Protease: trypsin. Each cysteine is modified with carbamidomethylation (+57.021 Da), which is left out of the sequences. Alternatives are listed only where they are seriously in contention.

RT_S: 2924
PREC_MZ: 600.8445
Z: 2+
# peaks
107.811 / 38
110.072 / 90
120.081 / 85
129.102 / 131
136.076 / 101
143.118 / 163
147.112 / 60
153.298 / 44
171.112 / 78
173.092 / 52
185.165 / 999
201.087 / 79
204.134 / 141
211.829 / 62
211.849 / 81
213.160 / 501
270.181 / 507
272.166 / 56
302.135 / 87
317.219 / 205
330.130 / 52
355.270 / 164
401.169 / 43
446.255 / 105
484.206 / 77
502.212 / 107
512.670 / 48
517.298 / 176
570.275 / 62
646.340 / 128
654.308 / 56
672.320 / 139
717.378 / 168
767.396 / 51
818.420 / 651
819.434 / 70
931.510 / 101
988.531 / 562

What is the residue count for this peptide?
Peptide length = 12 residues.

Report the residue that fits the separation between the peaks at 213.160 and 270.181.
The spacing of 57.021 matches glycine (G), whose residue mass is 57.021.

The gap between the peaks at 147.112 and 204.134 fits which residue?
That is a gap of 57.022, so it matches glycine (G) (residue mass 57.021).

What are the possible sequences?
VLGITAEAEIGK 99%

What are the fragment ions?
129.102 → y1-H2O
143.118 → internal-LG-CO
147.112 → y1
171.112 → internal-LG
173.092 → internal-TA
185.165 → a2
201.087 → internal-AE
204.134 → y2
213.160 → b2
270.181 → b3
302.135 → internal-TAE
317.219 → y3
330.130 → internal-EAE
401.169 → internal-AEAE
517.298 → y5
646.340 → y6
717.378 → y7
818.420 → y8
931.510 → y9
988.531 → y10

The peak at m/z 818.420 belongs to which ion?
The peak at m/z 818.420 is the ion y8, which here means the last 8 residues (TAEAEIGK), charge 1+.

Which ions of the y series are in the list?
y1, y2, y3, y5, y6, y7, y8, y9 and y10.